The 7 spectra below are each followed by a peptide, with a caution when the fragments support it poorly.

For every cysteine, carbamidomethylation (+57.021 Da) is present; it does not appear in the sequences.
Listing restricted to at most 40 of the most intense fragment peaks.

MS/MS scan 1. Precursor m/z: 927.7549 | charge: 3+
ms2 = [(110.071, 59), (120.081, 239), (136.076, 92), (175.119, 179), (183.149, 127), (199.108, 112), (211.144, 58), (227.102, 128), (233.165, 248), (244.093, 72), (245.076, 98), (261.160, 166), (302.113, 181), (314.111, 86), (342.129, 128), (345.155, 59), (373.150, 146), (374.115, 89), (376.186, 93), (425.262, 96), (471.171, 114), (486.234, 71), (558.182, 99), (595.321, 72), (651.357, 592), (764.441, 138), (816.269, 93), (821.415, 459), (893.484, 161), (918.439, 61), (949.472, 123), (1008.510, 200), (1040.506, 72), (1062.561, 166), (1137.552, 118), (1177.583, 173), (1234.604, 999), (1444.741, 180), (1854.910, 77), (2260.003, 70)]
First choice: LFDQW(+15.99)EEDEEPLPEDELPEHLR
Match confidence: leaning, 65%
Fragment annotation: 110.071 [imm(H)]; 120.081 [imm(F)]; 175.119 [y1]; 183.149 [internal PL-CO]; 199.108 [internal EP-CO]; 211.144 [internal PL]; 227.102 [internal EP]; 233.165 [a2]; 244.093 [internal DQ]; 245.076 [internal ED]; 261.160 [b2]; 342.129 [internal PED]; 376.186 [b3]; 425.262 [y3]; 471.171 [internal DEEP]; 486.234 [b4-H2O]; 651.357 [y5]; 764.441 [y6]; 893.484 [y7]; 1008.510 [y8]; 1137.552 [y9]; 1234.604 [y10]; 1444.741 [y12]; 2260.003 [y18-H2O]

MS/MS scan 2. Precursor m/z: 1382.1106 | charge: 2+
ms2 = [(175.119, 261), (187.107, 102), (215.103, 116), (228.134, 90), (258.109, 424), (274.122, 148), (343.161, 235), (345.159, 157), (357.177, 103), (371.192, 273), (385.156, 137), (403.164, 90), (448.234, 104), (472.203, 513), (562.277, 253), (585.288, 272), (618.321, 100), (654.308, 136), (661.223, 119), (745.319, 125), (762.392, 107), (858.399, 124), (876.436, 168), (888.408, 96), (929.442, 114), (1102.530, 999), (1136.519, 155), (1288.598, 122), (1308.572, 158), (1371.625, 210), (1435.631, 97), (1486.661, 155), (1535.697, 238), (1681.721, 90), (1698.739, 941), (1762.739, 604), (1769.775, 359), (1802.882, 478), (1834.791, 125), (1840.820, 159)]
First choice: DVQELCLAAPDDM(+15.99)GEPENTVNCLR as its M+1 isotope
Match confidence: confident, 99%
Fragment annotation: 175.119 [y1]; 187.107 [a2]; 215.103 [b2]; 228.134 [internal VQ]; 258.109 [internal QE]; 274.122 [internal LC]; 343.161 [b3]; 345.159 [internal CLA]; 357.177 [internal VQE]; 371.192 [internal QEL]; 385.156 [internal ELC-H2O]; 403.164 [internal ELC]; 448.234 [y3]; 472.203 [b4]; 562.277 [y4]; 585.288 [b5]; 745.319 [b6]; 762.392 [y6]; 858.399 [b7]; 876.436 [y7]; 929.442 [b8]; 1102.530 [y9]; 1288.598 [y11]; 1371.625 [y12-CH4SO]; 1435.631 [y12]; 1486.661 [y13-CH4SO]; 1698.739 [y15-CH4SO]; 1762.739 [y15]; 1769.775 [y16-CH4SO]; 1840.820 [y17-CH4SO]

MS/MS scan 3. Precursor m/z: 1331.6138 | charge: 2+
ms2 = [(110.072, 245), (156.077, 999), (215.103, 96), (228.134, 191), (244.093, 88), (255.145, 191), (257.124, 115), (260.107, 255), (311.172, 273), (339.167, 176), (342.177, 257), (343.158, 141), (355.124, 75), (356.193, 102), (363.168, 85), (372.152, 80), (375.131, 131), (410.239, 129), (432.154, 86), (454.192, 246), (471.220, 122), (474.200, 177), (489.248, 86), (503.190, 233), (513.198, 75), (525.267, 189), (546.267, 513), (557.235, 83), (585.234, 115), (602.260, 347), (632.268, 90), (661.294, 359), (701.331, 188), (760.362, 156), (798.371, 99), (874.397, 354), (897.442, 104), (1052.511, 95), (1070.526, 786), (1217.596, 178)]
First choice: VDMQGAVQDQGTTNFPVNVDGFSVH
Match confidence: confident, 99%
Fragment annotation: 110.072 [imm(H)]; 156.077 [y1]; 215.103 [b2]; 228.134 [internal VQ]; 244.093 [internal QD]; 255.145 [y2]; 257.124 [internal QGA]; 260.107 [internal MQ]; 311.172 [internal PVN]; 342.177 [y3]; 343.158 [internal VQD]; 356.193 [internal QGAV]; 363.168 [internal TNF]; 372.152 [internal QDQ]; 375.131 [internal DMQ]; 410.239 [internal PVNV]; 432.154 [internal DMQG]; 471.220 [internal VQDQ]; 474.200 [b4]; 489.248 [y4]; 525.267 [internal PVNVD]; 546.267 [y5]; 585.234 [b6-NH3]; 602.260 [b6]; 661.294 [y6]; 701.331 [b7]; 760.362 [y7]; 874.397 [y8]; 1052.511 [y10-H2O]; 1070.526 [y10]; 1217.596 [y11]

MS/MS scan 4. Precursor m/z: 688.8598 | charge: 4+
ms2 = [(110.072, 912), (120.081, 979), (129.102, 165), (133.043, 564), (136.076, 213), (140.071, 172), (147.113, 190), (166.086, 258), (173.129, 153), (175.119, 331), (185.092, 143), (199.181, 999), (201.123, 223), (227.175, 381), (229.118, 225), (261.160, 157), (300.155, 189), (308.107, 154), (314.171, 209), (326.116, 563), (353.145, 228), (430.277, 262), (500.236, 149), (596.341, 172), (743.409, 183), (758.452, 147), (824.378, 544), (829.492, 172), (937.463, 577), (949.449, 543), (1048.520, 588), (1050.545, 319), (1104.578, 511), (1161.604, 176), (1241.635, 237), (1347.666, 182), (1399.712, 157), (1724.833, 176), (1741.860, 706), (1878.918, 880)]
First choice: QTASLIFLHGLGDTGHGW(+31.99)ANTIAAIR
Match confidence: tentative, 40%
Fragment annotation: 110.072 [imm(H)]; 120.081 [imm(F)]; 173.129 [internal SL-CO]; 175.119 [y1]; 199.181 [internal LI-CO]; 201.123 [internal SL]; 227.175 [internal LI]; 261.160 [internal IF]; 430.277 [y4]; 596.341 [b6-H2O]; 743.409 [b7-H2O]; 758.452 [y7]; 829.492 [y8]; 1104.578 [y10]; 1241.635 [y11]; 1399.712 [y13]; 1724.833 [y17-NH3]; 1741.860 [y17]; 1878.918 [y18]

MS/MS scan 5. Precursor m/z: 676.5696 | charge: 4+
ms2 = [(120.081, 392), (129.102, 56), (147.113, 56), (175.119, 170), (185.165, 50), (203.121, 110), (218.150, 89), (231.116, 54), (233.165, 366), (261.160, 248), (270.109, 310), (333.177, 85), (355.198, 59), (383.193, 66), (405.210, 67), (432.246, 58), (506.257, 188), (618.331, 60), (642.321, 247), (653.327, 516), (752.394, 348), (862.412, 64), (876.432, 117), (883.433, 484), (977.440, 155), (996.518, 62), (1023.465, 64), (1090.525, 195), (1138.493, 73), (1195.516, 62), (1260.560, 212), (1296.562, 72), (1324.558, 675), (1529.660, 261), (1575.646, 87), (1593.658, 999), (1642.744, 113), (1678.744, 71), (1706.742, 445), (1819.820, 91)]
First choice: LRGEGEPHM(+15.99)DGEPGDLIMVFTTER as its M+1 isotope
Match confidence: confident, 98%
Fragment annotation: 120.081 [imm(F)]; 175.119 [y1]; 203.121 [internal MV-CO]; 231.116 [internal MV]; 270.109 [internal PGD]; 383.193 [internal PGDL]; 405.210 [y3]; 506.257 [y4]; 642.321 [b6]; 653.327 [y5]; 752.394 [y6]; 876.432 [b8]; 883.433 [y7]; 996.518 [y8]; 1023.465 [b9]; 1138.493 [b10]; 1195.516 [b11]; 1260.560 [b12-CH4SO]; 1296.562 [a12]; 1324.558 [b12]; 1529.660 [b15-CH4SO]; 1575.646 [b15-H2O]; 1593.658 [b15]; 1642.744 [b16-CH4SO]; 1678.744 [a16]; 1706.742 [b16]; 1819.820 [b17]

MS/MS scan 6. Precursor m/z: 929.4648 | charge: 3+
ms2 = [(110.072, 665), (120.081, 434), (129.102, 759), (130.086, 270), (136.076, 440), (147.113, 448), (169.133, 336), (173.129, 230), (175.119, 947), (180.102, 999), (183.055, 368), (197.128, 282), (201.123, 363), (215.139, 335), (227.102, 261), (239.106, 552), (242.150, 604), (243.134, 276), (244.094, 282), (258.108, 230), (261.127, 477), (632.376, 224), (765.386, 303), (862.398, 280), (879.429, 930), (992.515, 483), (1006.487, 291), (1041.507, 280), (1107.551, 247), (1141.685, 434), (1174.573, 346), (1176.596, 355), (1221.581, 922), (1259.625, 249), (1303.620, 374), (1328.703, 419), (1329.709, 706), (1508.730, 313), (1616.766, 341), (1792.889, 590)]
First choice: IM(+15.99)QETDTKITVSSINDINSFNLER as its M+2 isotope
Match confidence: fairly confident, 90%
Fragment annotation: 120.081 [imm(F)]; 175.119 [y1]; 197.128 [b2-CH4SO]; 261.127 [b2]; 765.386 [y6]; 862.398 [y7-NH3]; 879.429 [y7]; 992.515 [y8]; 1107.551 [y9]; 1221.581 [y10]; 1259.625 [b11-NH3]; 1508.730 [y13]; 1792.889 [b16]

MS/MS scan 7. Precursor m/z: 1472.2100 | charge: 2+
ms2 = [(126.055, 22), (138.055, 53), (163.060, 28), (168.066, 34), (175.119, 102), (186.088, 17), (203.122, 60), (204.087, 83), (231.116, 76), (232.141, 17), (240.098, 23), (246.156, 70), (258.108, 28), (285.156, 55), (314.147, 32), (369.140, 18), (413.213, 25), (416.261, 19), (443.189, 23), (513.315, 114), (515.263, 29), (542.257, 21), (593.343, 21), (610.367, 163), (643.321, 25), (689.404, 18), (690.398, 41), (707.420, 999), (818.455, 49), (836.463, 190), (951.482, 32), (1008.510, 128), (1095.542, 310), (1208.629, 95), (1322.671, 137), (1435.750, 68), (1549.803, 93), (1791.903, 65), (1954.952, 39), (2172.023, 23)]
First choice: MVVGQQESEYNQNLNISGDEPPPGLAR as its M+1 isotope
Match confidence: fairly confident, 90%
Fragment annotation: 175.119 [y1]; 186.088 [internal GQ]; 203.122 [a2]; 231.116 [b2]; 240.098 [internal QE-H2O]; 246.156 [y2]; 258.108 [internal QE]; 285.156 [internal VGQ]; 314.147 [internal GQQ]; 413.213 [internal VGQQ]; 416.261 [y4]; 443.189 [internal GQQE]; 513.315 [y5]; 515.263 [b5]; 593.343 [y6-NH3]; 610.367 [y6]; 643.321 [b6]; 690.398 [y7-NH3]; 707.420 [y7]; 818.455 [y8-H2O]; 836.463 [y8]; 951.482 [y9]; 1008.510 [y10]; 1095.542 [y11]; 1208.629 [y12]; 1322.671 [y13]; 1435.750 [y14]; 1549.803 [y15]; 1791.903 [y17]; 1954.952 [y18]

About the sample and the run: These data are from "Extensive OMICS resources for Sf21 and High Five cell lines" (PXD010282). Organisms in this study: Spodoptera frugiperda and Trichoplusia ni. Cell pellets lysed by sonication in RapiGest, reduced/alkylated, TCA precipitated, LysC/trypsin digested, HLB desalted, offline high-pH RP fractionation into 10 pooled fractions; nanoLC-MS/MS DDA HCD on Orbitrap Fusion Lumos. Protease: trypsin. Fragment peaks have been charge-reduced to 1+ wherever their charge could be determined.